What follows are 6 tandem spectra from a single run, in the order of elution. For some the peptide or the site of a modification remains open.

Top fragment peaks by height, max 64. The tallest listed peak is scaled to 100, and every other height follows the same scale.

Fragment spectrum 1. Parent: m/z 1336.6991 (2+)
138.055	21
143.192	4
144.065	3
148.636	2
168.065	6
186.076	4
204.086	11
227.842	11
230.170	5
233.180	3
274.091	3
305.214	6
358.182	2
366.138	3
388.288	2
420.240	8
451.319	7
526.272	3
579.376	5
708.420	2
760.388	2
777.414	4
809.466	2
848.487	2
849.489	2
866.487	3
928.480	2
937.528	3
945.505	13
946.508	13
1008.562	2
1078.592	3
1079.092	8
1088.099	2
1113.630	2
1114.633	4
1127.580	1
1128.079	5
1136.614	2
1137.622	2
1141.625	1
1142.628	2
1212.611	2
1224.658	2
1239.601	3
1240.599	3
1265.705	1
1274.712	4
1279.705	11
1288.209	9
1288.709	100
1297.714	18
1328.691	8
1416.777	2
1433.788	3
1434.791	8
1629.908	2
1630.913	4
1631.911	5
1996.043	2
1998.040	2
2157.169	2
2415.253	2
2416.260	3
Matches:
1. (+304.21)-N(+0.98)NS(+79.97)RVSPVPLSGAAAGTEQK(+304.21), 90%
Observed mass: 2671.384 Da
Matched peaks: {"b6-H3PO4+ 13C": 946.508, "b6-H3PO4+": 945.505, "b1+": 420.240, "y1+": 451.319, "intact tag": 305.214, "y2+": 579.376, "y14+ 13C2": 1631.911, "y14+ 13C": 1630.913, "y12+": 1433.788, "b8+ 13C": 1240.599, "y5+": 866.487, "y6+": 937.528, "b8+": 1239.601, "y9+ 13C": 1137.622, "y14+": 1629.908, "y9+": 1136.614, "y7+": 1008.562, "y3+": 708.420, "y4+": 809.466, "b18-H3PO4+": 1996.043, "b8-H3PO4+": 1141.625}

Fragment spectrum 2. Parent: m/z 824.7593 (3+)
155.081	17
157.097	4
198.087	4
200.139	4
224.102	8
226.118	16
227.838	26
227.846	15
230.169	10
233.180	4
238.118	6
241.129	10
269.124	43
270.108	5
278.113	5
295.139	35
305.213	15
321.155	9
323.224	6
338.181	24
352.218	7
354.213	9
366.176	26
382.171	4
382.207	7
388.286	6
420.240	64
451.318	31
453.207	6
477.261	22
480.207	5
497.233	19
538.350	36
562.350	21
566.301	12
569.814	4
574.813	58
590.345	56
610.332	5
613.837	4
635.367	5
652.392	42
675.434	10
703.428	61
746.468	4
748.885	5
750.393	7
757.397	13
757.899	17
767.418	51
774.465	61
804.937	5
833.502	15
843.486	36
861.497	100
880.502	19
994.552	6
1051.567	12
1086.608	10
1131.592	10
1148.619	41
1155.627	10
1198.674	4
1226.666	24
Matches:
1. (+304.21)-N(+0.98)GILAS(+79.97)PQSAPGNLDNSK(+304.21), 90%
Observed mass: 2471.256 Da
Matched peaks: {"b1+": 420.240, "b4+": 703.428, "b5+": 774.465, "y8++": 574.813, "b3+": 590.345, "y4+": 767.418, "int(PGN)": 269.124, "y3+": 652.392, "y8+": 1148.619, "b6-H3PO4+": 843.486, "y2+": 538.350, "y1+": 451.318, "b10-H3PO4+": 1226.666, "b2+": 477.261, "a3+": 562.350, "int(PGNLD)": 497.233, "y5+": 880.502, "y12-H2O++ 13C": 757.899, "int(PG)": 155.081, "int(PQ)": 226.118, "intact tag": 305.213, "y12-H2O++": 757.397, "y7+": 1051.567, "y8-NH3++": 566.301, "y8-NH3+": 1131.592, "b9-H3PO4+": 1155.627, "a4+": 675.434, "int(PGNL)": 382.207, "y4-NH3+": 750.393, "y6+": 994.552, "y9++": 610.332, "y3-NH3+": 635.367, "a5+": 746.468}

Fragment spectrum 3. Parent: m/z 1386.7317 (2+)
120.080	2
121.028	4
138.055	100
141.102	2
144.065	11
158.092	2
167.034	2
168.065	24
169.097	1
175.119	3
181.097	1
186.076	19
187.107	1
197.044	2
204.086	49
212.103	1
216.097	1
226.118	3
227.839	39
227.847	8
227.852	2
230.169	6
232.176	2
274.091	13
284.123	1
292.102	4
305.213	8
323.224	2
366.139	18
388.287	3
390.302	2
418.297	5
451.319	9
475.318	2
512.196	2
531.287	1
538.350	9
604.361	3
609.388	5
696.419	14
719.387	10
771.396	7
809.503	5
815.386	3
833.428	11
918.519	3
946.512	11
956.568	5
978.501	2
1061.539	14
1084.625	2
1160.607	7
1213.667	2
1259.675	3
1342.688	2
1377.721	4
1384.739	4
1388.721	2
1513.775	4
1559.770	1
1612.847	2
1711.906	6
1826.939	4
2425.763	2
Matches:
1. (+304.21)-LGEDNIN(+0.98)VVEGNEQFISASK(+304.21), 99%
Observed mass: 2771.449 Da
Matched peaks: {"y4+": 696.419, "b7+": 1061.539, "b6+": 946.512, "b5+": 833.428, "b4+": 719.387, "y2+": 538.350, "y1+": 451.319, "intact tag": 305.213, "b8+": 1160.607, "y13+": 1711.906, "b1+": 418.297, "y3+": 609.388, "y5+": 809.503, "y6+": 956.568, "y14+": 1826.939, "y10+": 1384.739, "y11+": 1513.775, "precursor-H2O++": 1377.721, "b9+": 1259.675, "b3+": 604.361, "a6+": 918.519, "b2+": 475.318, "b10+": 1388.721, "y12+": 1612.847, "y7+": 1084.625, "y8+": 1213.667, "imm(F)": 120.080, "a1+": 390.302, "b12+": 1559.770}

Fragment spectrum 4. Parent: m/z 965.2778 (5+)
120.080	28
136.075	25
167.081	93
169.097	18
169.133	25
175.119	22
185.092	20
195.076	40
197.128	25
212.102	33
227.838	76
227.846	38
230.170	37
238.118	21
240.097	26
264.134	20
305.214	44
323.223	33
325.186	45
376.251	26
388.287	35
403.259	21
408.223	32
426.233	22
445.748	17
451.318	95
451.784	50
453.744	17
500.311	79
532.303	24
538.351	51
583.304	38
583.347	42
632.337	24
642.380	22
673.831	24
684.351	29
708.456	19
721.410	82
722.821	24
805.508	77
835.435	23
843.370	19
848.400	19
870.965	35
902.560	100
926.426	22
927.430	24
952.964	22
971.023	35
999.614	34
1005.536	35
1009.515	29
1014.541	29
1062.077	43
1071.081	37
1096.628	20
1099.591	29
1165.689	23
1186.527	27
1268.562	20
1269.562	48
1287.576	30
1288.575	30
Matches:
1. (+304.21)-YDTPIDK(+304.21)PSDSLSIGN(+0.98)GDNSQQISNSDTPS(+79.97)PPPGLSK(+304.21), 50%
2. (+304.21)-YDTPIDK(+304.21)PSDSLSIGNGDN(+0.98)SQQISNSDTPS(+79.97)PPPGLSK(+304.21), 15%
3. (+304.21)-YDTPIDK(+304.21)PSDSLSIGNGDNSQQISN(+0.98)SDTPS(+79.97)PPPGLSK(+304.21), 10%
Observed mass: 4821.353 Da
Matched peaks, taking the likeliest candidate: {"y6+": 902.560, "y1+": 451.318, "int(PS-H2O)": 167.081, "b7++": 721.410, "y7++": 500.311, "y5+": 805.508, "y2+": 538.351, "y6++": 451.784, "intact tag": 305.214, "b14-H2O++": 1062.077, "y9-H3PO4++": 583.347, "b2+": 583.304, "b14++": 1071.081, "b12++": 971.023, "b10++": 870.965, "b13-H2O++": 1005.536, "y7+": 999.614, "b6+": 1009.515, "b3+": 684.351, "b15++": 1099.591, "b13++": 1014.541, "imm(Y)": 136.075, "y9++": 632.337, "y9-H3PO4+": 1165.689, "y14-H3PO4++": 835.435, "y5++": 403.259, "int(PS)": 185.092, "y4+": 708.456}

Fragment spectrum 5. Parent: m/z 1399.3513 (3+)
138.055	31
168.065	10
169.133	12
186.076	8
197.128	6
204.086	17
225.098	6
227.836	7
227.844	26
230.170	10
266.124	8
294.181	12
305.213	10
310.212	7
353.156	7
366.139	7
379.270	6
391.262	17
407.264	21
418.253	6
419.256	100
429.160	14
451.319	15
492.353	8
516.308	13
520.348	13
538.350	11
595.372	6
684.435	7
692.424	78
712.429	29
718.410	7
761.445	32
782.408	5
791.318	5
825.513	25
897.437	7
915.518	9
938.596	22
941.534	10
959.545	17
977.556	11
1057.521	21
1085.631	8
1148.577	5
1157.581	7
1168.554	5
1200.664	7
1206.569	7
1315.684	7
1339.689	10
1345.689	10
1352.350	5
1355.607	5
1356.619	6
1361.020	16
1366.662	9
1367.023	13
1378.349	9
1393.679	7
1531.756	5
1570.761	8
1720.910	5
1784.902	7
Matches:
1. (+304.21)-NPPVLIM(+15.99)N(+0.98)DSEGPVPSEDFSGAVLSHQPTS(+79.97)PGSK(+304.21), 90%
Observed mass: 4195.032 Da
Matched peaks: {"b1+": 419.256, "y4+": 692.424, "y5-H3PO4+": 761.445, "b4+": 712.429, "b5+": 825.513, "b6+": 938.596, "int(PPVL)": 407.264, "y7+": 1057.521, "a1+": 391.262, "y7-H3PO4+": 959.545, "y1+": 451.319, "int(PSED)": 429.160, "b2+": 516.308, "int(PPVLI)": 520.348, "int(PPV)": 294.181, "int(PV-CO)": 169.133, "y2+": 538.350, "intact tag": 305.213, "int(HQ)": 266.124, "b12-H2O+": 1570.761, "b7+": 1085.631, "b14+": 1784.902, "y20++": 1206.569, "a4+": 684.435, "b9+": 1315.684, "int(SHQ)": 353.156, "precursor-NH3+++": 1393.679, "y20-H3PO4++": 1157.581, "b8+": 1200.664, "int(PVL)": 310.212, "y3+": 595.372, "int(PV)": 197.128, "int(SH)": 225.098, "y8-NH3+": 1168.554, "b11+": 1531.756, "b14-CH4SO+": 1720.910}

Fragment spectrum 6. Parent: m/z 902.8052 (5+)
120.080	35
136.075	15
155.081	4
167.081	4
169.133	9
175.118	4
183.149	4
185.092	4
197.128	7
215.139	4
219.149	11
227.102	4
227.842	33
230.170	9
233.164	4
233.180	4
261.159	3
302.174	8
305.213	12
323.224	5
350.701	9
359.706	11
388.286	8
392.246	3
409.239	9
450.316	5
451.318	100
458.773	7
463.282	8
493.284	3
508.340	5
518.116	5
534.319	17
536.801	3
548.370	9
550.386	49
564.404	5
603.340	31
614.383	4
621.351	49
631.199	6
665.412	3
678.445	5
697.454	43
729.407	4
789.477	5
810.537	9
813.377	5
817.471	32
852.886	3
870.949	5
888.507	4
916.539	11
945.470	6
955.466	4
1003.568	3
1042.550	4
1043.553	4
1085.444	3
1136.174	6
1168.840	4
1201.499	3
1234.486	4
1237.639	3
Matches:
1. (+304.21)-SAASPVVSSM(+15.99)PERAS(+79.97)ES(+79.97)S(+79.97)S(+79.97)EEK(+304.21)DDYEIFVK(+304.21), 10%
2. (+304.21)-SAASPVVSSM(+15.99)PERAS(+79.97)ES(+79.97)S(+79.97)SEEK(+304.21)DDY(+79.97)EIFVK(+304.21), 5%
3. (+304.21)-SAASPVVSSM(+15.99)PERAS(+79.97)ESS(+79.97)S(+79.97)EEK(+304.21)DDY(+79.97)EIFVK(+304.21), 5%
4. (+304.21)-SAASPVVSSM(+15.99)PERAS(+79.97)ES(+79.97)SS(+79.97)EEK(+304.21)DDY(+79.97)EIFVK(+304.21), 5%
The fragments leave the site open.
Observed mass: 4508.990 Da
Matched peaks, taking the likeliest candidate: {"y1+": 451.318, "b4+": 621.351, "y2+": 550.386, "y3+": 697.454, "imm(F)": 120.080, "b6+": 817.471, "b4-H2O+": 603.340, "b3+": 534.319, "imm(Y)": 136.075, "intact tag": 305.213, "b7+": 916.539, "y4+": 810.537, "int(PV-CO)": 169.133, "b2+": 463.282, "int(PV)": 197.128, "a6+": 789.477, "int(SP)": 185.092, "int(PE)": 227.102, "int(SP-H2O)": 167.081, "int(IF-CO)": 233.164, "b1+": 392.246, "b10+": 1237.639, "b8+": 1003.568, "int(IF)": 261.159}

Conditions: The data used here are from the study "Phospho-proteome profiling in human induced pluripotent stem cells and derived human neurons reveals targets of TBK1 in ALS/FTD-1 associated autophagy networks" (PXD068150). The biological source of the sample is Homo sapiens. Digestion was done with trypsin. Method used for fragmentation: HCD.